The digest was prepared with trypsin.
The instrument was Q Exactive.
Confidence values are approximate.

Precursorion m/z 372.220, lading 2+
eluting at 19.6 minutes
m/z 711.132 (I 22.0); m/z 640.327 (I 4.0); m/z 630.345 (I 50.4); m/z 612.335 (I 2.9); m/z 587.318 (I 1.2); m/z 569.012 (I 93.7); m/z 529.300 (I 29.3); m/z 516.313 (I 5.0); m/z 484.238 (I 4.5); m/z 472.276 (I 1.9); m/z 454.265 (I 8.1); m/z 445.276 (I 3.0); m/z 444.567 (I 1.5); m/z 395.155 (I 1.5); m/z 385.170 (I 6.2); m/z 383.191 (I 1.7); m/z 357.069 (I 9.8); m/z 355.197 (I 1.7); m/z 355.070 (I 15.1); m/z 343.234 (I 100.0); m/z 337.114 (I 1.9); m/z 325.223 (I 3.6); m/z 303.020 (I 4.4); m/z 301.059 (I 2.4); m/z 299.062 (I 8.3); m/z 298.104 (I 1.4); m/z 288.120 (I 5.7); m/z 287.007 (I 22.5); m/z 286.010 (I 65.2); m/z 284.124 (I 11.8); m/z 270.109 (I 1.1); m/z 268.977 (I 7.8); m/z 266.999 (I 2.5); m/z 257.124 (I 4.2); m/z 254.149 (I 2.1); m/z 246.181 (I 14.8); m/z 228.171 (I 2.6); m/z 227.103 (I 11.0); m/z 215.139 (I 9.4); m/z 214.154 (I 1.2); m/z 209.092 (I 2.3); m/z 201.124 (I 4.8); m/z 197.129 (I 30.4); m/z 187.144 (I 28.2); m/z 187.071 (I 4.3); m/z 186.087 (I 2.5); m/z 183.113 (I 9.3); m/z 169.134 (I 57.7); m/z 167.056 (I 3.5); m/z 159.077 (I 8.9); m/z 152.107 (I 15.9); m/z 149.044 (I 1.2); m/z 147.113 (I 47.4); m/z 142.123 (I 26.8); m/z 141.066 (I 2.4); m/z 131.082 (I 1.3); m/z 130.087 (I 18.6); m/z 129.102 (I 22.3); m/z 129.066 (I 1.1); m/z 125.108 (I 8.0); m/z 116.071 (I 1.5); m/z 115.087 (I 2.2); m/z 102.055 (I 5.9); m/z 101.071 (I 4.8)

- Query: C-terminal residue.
  Lysine (K).

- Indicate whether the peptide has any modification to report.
  No, none to report.

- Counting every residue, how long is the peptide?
  Residues: 7.

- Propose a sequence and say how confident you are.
  LTGEPVK (99%)

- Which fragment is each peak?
  immonium E	102.06
y1-H2O+	129.10
y1-NH3+	130.09
internal TG-CO	131.08
internal TG-H2O	141.07
y1+	147.11
internal TG	159.08
internal GE	187.07
a2+	187.14
b2-H2O+	197.13
internal EP-H2O	209.09
b2+	215.14
internal EP	227.10
y2-H2O+	228.17
y2+	246.18
b3-H2O+	254.15
internal TGE-H2O	270.11
internal GEP	284.12
internal TGE	288.12
y3-H2O+	325.22
y3+	343.23
b4-H2O+	383.19
internal TGEP	385.17
y4-H2O+	454.27
y4+	472.28
y5+	529.30
y6-H2O+	612.34
y6+	630.35

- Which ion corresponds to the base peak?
  Assignment for m/z 343.234: y3+, i.e. the last 3 residues (PVK), charge 1+.